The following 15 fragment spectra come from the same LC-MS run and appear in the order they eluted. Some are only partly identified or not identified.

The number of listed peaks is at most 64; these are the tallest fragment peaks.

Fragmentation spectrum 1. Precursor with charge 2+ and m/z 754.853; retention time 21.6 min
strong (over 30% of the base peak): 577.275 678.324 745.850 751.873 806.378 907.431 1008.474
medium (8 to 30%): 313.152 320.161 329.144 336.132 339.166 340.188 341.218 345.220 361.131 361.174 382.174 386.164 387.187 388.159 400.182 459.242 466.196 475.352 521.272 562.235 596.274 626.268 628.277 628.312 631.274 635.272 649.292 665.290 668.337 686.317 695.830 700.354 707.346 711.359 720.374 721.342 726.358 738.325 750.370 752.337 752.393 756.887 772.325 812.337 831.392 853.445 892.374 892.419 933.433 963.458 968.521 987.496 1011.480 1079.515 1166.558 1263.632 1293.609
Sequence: TSGPSATTGATPSSMR (fairly high, 90%)
Chemical formula: C59H101N19O25S
Share of listed intensity explained: 38%
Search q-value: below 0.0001
Order taken from the database: T1-P4, G9-A10, P12-R16
What each peak is: internal GPSA (313.152), internal SGPS (329.144), internal SATT (361.174), y5 (577.275), y6 (678.324), p-H2O 2+ (745.850), y8 (806.378), b10 (831.392), y9 (907.431), y10 (1008.474), b12-H2O (1011.480), y11 (1079.515), y12 (1166.558)

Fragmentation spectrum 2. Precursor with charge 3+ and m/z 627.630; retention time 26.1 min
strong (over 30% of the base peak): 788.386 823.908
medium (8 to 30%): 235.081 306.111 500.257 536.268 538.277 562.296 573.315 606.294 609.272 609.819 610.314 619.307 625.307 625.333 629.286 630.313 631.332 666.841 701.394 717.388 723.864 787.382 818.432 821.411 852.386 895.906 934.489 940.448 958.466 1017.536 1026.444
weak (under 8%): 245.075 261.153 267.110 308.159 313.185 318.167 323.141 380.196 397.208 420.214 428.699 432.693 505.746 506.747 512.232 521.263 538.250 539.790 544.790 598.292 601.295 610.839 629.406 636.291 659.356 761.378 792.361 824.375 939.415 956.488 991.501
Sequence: SM[+15.9949]AENQNRPPSTMFVR (fairly high, 90%)
Chemical formula: C77H125N25O26S2
Share of listed intensity explained: 31%
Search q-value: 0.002
Order taken from the database: S1-M2, Q6-R8, P9-R16
What each peak is: b3 (306.111), y5-H2O 2+ (318.167), p-CH4SO 3+ (606.294), y11 2+ (666.841), y12 2+ (723.864), y13 2+ (788.386), y14 2+ (823.908), y8 (934.489), b9-H2O (1026.444)

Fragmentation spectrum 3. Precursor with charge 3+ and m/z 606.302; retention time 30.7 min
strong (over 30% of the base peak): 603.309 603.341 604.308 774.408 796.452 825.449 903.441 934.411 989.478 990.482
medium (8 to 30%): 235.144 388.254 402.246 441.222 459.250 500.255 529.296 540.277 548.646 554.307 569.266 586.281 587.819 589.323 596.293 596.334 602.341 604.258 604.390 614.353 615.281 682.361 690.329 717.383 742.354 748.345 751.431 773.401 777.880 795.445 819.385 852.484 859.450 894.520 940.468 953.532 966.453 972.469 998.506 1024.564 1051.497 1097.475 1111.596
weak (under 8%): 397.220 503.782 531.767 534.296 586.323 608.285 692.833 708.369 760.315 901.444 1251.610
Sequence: YVASGSDDQVIQIHER (fairly high, 90%)
Chemical formula: C77H121N23O28
Share of listed intensity explained: 12%
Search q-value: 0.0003
Order taken from the database: Y1-V2, S4-Q9, H14-R16
What each peak is: a2 (235.144), y3 (441.222), y4 (554.307), y5 (682.361), y12-NH3 2+ (690.329), y13 2+ (742.354), y14 2+ (777.880), y6 (795.445), y7 (894.520)

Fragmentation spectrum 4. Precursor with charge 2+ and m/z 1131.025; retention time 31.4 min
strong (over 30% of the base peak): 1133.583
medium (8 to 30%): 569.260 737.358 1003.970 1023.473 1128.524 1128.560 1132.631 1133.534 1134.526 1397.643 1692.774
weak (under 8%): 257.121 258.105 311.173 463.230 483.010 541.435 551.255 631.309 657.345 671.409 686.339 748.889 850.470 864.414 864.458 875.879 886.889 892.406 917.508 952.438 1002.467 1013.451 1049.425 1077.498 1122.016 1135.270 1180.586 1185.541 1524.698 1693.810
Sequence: GAGAPGSAPAPSTYPDNSSLSSNR (fairly high, 90%)
Chemical formula: C93H145N29O37
Share of listed intensity explained: 23%
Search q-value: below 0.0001
Order taken from the database: G1-A4, P5-A8, P9-A10, P11-Y14, P15-D16, N17-L20, S21-R24
What each peak is: b4 (257.121), y4 (463.230), b8-H2O (551.255), b8 (569.260), b10 (737.358), y8 (864.414), p-H2O 2+ (1122.016), b14 (1185.541), b16 (1397.643), y14 (1524.698), y16 (1692.774)

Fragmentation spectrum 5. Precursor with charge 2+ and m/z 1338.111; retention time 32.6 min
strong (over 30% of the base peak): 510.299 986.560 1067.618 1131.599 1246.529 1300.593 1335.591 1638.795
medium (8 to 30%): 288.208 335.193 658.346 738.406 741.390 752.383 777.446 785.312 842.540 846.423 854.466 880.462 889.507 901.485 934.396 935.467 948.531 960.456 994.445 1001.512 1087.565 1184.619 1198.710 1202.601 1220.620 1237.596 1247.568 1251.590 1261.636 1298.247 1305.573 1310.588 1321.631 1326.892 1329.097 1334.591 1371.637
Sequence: SALNIQNSNAESAAPTATDGNEESQR (low, 60%)
What each peak is: b7 (741.390), y8 (934.396), b13 (1300.593), p-H2O 2+ (1329.097), b14 (1371.637)

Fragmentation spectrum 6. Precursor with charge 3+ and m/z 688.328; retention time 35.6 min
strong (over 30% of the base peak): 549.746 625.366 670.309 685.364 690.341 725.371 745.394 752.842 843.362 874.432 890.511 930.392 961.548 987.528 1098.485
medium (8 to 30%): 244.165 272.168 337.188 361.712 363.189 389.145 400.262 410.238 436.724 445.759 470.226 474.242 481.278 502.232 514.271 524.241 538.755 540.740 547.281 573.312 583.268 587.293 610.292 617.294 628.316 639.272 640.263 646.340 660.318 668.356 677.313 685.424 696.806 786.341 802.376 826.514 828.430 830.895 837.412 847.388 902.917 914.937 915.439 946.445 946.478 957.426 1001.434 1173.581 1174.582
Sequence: YAPDEKFPGGEFPNQNPR (fairly high, 90%)
Chemical formula: C93H131N25O29
Share of listed intensity explained: 10%
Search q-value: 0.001
Order taken from the database: Y1-A2, P3-E11, Q15-R18
What each peak is: y6 2+ (363.189), y7 2+ (436.724), y4 (514.271), y16 3+ (610.292), y5 (628.316), y6 (725.371), y16 2+ (914.937), y16 2+ isotope (915.439)

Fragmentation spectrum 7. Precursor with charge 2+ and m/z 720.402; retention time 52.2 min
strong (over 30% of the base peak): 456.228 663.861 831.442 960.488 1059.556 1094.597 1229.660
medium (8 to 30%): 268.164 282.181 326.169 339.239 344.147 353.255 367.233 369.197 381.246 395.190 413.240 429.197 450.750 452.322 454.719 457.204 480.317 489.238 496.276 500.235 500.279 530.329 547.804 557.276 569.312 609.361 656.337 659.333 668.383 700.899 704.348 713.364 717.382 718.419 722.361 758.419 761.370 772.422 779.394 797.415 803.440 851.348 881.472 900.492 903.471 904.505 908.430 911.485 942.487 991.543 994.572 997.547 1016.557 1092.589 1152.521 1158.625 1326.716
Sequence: IPAVVEYVLSGHR (high, 99%)
Chemical formula: C66H106N18O18
Share of listed intensity explained: 52%
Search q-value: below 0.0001
Order taken from the database: G11-R13
What each peak is: internal PAV (268.164), b3 (282.181), a4 (353.255), internal PAVV (367.233), y3 (369.197), b4 (381.246), a5 (452.322), y4 (456.228), b5 (480.317), internal PAVVE (496.276), y5 (569.312), b6 (609.361), y12 2+ (663.861), y6 (668.383), b7 (772.422), y7 (831.442), y8-H2O (942.487), y8 (960.488), y9 (1059.556), y10 (1158.625), y11 (1229.660), y12 (1326.716)
Further peaks fit a co-eluting peptide: SLFTSSSSILLER/2 at m/z 720.39, with y4 (530.329), y8 (904.505), y9 (991.543), y10 (1092.589)

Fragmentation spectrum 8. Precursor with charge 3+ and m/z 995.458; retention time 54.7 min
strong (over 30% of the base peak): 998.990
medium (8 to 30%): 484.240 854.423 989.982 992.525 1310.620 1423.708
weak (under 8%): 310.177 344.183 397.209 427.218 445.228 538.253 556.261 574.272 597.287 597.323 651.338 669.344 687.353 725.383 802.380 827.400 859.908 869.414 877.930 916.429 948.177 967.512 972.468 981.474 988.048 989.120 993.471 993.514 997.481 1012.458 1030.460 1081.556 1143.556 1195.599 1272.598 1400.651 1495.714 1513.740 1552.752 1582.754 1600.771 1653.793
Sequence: HDDKLQDGAEC[+57.0215]GFQC[+57.0215]ALLYTTISGER (low, 60%)
What each peak is: no ion series assigned

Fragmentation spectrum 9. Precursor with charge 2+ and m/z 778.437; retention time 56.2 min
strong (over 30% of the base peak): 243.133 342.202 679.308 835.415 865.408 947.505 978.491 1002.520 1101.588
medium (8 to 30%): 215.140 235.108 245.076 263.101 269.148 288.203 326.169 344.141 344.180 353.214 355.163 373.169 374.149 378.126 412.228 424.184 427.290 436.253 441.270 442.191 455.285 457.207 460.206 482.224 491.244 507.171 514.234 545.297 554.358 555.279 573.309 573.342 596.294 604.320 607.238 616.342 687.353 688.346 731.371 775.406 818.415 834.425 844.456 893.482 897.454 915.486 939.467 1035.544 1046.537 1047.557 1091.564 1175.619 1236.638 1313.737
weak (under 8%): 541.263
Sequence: IEVLVSALDAEQLR (high, 99%)
Chemical formula: C68H118N18O23
Share of listed intensity explained: 35%
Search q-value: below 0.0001
Order taken from the database: I1-E2, E11-Q12, L13-R14
What each peak is: a2 (215.140), b2 (243.133), y2 (288.203), b3 (342.202), a4 (427.290), internal EVLV (441.270), b4 (455.285), y4 (545.297), b5 (554.358), y5 (616.342), y6 (731.371), y7 (844.456), y8 (915.486), y9 (1002.520), y10 (1101.588), y12 (1313.737)
Further peaks fit a co-eluting peptide: DFDEVLFNHFAAK/2 at m/z 776.88, with b2 (263.101), b3 (378.126), y4 (436.253), b4 (507.171), y6 (687.353), y7 (834.425), y8 (947.505), y10 (1175.619)

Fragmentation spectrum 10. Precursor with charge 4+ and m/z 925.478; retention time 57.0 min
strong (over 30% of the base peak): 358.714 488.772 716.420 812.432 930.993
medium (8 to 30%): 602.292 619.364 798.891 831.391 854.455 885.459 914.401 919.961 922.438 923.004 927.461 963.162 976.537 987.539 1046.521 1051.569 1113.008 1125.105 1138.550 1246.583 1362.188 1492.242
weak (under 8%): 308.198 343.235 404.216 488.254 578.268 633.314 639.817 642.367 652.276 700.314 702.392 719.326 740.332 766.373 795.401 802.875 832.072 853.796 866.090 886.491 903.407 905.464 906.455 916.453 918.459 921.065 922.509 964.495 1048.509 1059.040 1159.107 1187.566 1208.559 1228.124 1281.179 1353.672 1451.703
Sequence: YPNLNPIPNDPSQFQIPQNHTPPIPYPPIPHR (fairly high, 90%)
Chemical formula: C172H252N46O46
Share of listed intensity explained: 59%
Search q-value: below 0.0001
Order taken from the database: Y1-L4, P6-I7, P8-D10, P11-Q13, P17-T21, P22-I24, P25-Y26, P28-R32
What each peak is: internal PIP (308.198), y6 2+ (358.714), b4 (488.254), y8 2+ (488.772), internal PQNHT (578.268), b5 (602.292), y5 (619.364), y11 2+ (642.367), y6 (716.420), b7-NH3 (795.401), b7 (812.432), y22 3+ (854.455), y16 2+ (930.993), y25 3+ (963.162), y8 (976.537), y17 2+ (987.539), y18 2+ (1051.569), y19 2+ (1125.105), b10 (1138.550), y22 2+ (1281.179), b24-NH3 2+ (1353.672), b24 2+ (1362.188), b26 2+ (1492.242)

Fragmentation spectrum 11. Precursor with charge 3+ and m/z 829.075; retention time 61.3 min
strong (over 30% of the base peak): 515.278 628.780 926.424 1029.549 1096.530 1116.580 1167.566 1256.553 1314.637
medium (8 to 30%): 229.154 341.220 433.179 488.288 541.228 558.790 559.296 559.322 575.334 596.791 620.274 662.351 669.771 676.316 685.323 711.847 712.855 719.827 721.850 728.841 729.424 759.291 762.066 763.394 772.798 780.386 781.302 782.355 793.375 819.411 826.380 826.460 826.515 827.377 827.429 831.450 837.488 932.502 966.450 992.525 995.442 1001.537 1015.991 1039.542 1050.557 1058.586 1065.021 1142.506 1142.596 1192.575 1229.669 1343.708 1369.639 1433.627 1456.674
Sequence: VHVDGVGESDFNISPDEIIESVK (fairly high, 90%)
Chemical formula: C108H169N27O40
Share of listed intensity explained: 40%
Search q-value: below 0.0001
Order taken from the database: V1-E8, S9-D10, D16-I18, I19-K23
What each peak is: y2-NH3 (229.154), y9 2+ (515.278), y10 2+ (558.790), y10 2+ isotope (559.296), y5 (575.334), b12-NH3 2+ (620.274), b12 2+ (628.780), b13-H2O 2+ (676.316), b13 2+ (685.323), b14-H2O 2+ (719.827), b14 2+ (728.841), b8 (793.375), y8 (932.502), b10 (995.442), y9 (1029.549), y10 (1116.580), b11 (1142.506), y11 (1229.669), b12 (1256.553), y12 (1343.708), b13 (1369.639), b14 (1456.674)

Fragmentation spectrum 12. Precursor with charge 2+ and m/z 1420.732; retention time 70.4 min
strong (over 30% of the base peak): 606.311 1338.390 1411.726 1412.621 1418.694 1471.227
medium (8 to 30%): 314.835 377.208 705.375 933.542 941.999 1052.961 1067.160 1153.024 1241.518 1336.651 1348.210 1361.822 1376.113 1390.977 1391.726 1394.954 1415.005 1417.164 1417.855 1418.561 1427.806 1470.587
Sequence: SVLYTDSAVAGEAAGISM[+15.9949]GLLLVGTATEK (low, 60%)
What each peak is: y3 (377.208), y6 (606.311), y7 (705.375), p-H2O 2+ (1411.726)

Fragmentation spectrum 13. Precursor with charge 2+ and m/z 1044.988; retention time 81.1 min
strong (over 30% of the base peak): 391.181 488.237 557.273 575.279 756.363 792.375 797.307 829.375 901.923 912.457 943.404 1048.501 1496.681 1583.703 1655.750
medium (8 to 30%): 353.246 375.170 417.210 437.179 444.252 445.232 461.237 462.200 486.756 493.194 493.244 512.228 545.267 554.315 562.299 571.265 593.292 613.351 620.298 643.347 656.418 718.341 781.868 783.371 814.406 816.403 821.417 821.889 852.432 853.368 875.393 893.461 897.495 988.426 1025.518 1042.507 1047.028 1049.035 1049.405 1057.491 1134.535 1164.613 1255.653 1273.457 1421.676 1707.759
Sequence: FSSLASPDDLLNFFNDMR (low, 60%)
What each peak is: b4-H2O (417.210), b6-H2O (575.279), b6 (593.292), y13-H2O 2+ (783.371), y13 2+ (792.375), y6 (829.375), y7 (943.404), y12 (1496.681), y13 (1583.703)

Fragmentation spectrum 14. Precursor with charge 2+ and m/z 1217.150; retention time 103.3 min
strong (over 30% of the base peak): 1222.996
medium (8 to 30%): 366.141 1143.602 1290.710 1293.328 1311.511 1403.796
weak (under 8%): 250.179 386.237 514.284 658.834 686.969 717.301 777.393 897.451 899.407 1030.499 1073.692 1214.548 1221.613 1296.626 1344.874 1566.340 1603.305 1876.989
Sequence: DAAGSSVESLLLFPIIALMSSPSK (low, 60%)
What each peak is: b8 (717.301), b10-H2O (899.407), b11 (1030.499), b12 (1143.602), y12 (1290.710), y13 (1403.796)

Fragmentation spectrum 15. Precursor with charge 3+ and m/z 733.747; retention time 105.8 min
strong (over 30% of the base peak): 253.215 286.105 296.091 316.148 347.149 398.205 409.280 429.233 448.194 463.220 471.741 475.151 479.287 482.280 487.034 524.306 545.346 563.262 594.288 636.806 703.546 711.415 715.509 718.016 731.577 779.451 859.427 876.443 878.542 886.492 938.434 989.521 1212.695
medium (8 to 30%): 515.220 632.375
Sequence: DSLILSIVQQLIEDSATVVR (fairly high, 90%)
Chemical formula: C96H167N25O33
Share of listed intensity explained: 29%
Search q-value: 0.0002
Order taken from the database: D1-L3, L5-L11, E13-D14, A16-R20
What each peak is: b3 (316.148), b4 (429.233), b5-H2O (524.306), y5 (545.346), y6 (632.375), y8-NH3 (859.427), y8 (876.443), y9 (989.521)

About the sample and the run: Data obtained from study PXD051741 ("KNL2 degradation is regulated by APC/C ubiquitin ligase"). This one is from Arabidopsis thaliana. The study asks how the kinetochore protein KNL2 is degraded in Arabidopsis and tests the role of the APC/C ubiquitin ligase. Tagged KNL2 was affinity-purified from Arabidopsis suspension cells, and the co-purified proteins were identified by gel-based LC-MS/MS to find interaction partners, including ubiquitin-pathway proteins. Sample details: extract: IgG bead affinity purification, in-gel tryptic digest. Proteins were subjected to digestion with trypsin. Spectra from maXis.